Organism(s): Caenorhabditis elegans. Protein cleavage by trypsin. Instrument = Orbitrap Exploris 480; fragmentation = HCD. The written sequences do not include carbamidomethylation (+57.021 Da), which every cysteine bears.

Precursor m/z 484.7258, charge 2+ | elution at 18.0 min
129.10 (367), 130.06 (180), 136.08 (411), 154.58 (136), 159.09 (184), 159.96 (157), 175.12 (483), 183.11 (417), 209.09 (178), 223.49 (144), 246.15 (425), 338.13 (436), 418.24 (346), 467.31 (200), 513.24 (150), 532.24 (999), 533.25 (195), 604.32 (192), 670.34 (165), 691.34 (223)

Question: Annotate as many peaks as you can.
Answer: y6 (532.24) | y1 (175.12) | b3 (338.13) | y2 (246.15) | b2 (209.09)

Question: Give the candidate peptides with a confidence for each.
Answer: [Gln->pyro-Glu]-QPEVGGGDAR [0.99]

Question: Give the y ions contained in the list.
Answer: y1, y2 and y6.

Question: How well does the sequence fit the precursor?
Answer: Calculation gives m/z 484.7252, hence an error of +1.2 ppm.